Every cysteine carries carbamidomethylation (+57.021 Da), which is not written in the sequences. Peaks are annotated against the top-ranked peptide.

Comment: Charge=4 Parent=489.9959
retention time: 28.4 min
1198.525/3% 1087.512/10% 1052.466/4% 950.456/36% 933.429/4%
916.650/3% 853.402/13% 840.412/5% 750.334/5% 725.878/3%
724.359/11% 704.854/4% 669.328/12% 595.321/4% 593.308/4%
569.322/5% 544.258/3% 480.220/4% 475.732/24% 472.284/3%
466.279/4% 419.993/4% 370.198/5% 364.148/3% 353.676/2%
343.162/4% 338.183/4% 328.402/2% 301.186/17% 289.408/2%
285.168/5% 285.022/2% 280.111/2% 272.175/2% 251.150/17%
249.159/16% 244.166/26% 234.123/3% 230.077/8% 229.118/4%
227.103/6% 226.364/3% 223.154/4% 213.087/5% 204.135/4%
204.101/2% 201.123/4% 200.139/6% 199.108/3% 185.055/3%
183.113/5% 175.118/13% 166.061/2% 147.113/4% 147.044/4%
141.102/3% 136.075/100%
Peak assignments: {"175.118": "y1 +R", "338.183": "y2 +Y", "466.279": "y3 +K", "595.321": "y4 +E", "199.108": "y4^3", "724.359": "y5 +E", "853.402": "y6 +E", "950.456": "y7 +P", "475.732": "y7^2", "1087.512": "y8 +H", "544.258": "y8^2", "669.328": "y10^2 +HL", "725.878": "y11^2 +I", "840.412": "y13^2 +DN", "353.676": "y5-H2O^2", "933.429": "y7-NH3", "249.159": "a2", "201.123": "LD-CO internal", "223.154": "IH-CO internal", "227.103": "PE internal", "229.118": "LD internal", "230.077": "DN internal", "251.150": "IH internal", "343.162": "LDN internal", "480.220": "DNIH internal", "136.075": "imm. Y"}
Sequence: YLDNIHLHPEEEKYR picked at isotope +1 - 90%
Modified residues: none
Calculated mass: 1954.9537 Da
Backbone bonds with an ion: 11 of 14
From protein: UBX domain-containing protein 6 (UBXN6, Q9BZV1)
Protein positions: 181-195
Taxon: Homo sapiens
Measured neutral mass: 1955.954 Da (M+1 peak)
Order taken from the database: Y1-L2, D3-N4, H6-L7

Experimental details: Sample source (organism): Homo sapiens. Conditions of this sample: clinical group: rheumatoid arthritis; material: CD56+ NK cells; treatment: tocilizumab; time: 4 months; method: LC-MS/MS Q Exactive. The digest was prepared with trypsin. The method of fragmentation was HCD.